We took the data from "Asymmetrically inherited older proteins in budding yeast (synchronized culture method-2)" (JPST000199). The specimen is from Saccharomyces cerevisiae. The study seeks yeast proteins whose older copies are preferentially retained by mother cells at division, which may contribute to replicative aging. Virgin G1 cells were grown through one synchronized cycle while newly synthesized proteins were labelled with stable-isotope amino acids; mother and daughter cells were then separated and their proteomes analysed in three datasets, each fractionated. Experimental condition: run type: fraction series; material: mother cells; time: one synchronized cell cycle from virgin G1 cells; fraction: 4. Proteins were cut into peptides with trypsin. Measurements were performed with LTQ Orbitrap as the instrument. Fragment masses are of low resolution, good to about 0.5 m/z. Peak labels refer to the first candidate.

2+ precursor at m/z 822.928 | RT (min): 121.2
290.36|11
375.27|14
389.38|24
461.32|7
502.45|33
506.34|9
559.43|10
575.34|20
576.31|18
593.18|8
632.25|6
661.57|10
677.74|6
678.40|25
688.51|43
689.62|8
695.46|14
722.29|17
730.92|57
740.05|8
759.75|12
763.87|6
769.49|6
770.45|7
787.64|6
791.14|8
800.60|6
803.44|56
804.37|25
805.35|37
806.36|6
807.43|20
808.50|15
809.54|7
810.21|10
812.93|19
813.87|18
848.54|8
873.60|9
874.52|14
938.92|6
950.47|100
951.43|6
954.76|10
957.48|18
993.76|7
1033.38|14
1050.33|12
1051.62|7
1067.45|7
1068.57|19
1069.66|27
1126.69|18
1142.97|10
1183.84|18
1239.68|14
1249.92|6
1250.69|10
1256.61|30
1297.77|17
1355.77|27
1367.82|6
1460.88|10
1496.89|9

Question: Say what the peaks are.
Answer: y11^2+ = 730.92 | y8 = 1069.66 | y9 = 1183.84 | y10 = 1297.77 | y11 = 1460.88 | b10 = 1250.69 | b5-17 = 559.43 | y8-18 = 1051.62 | y12^2+ = 787.64

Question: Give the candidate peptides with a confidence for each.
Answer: AIYNNLFDWIVDR[+6.0201] - firm, 99%

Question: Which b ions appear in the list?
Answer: b10.

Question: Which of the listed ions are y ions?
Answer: y8, y9, y10, y11 and y12.